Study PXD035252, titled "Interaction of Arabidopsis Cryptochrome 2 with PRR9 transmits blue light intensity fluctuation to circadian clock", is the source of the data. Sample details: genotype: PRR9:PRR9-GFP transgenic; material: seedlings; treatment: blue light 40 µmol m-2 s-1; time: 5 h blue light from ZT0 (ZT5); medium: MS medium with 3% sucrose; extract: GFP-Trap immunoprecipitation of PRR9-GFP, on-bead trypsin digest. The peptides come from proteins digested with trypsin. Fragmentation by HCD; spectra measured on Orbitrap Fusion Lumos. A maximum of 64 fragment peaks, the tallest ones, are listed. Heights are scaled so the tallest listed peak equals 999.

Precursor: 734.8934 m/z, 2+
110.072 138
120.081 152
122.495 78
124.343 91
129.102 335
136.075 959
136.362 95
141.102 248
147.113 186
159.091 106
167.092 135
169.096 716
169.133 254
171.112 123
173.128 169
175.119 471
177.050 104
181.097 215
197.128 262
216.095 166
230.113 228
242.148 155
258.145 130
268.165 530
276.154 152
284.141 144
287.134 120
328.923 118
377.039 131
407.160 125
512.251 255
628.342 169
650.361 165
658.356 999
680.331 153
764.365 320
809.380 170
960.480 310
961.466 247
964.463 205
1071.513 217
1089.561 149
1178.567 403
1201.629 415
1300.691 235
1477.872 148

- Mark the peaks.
  147.113 is y1, 276.154 is y2, 658.356 is y5, 960.480 is y8, 1201.629 is y10, 1300.691 is y11, 169.096 is b2, 268.165 is b3, 129.102 is y1-H2O, 258.145 is y2-H2O, 1071.513 is y9-NH3, 141.102 is a2, 512.251 is internal PWVE, 159.091 is W immonium

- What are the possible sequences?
  APVLQSSQPWVEK
Probability: 0.99

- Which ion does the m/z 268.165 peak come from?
  m/z: 268.165 | Ion: b3 | Description: the first 3 residues (APV), charge 1+

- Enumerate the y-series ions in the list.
  y1, y2, y5, y8, y10 and y11.

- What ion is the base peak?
  What appears at m/z 658.356 is y5, namely the last 5 residues (PWVEK), charge 1+.

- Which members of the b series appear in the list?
  b2 and b3.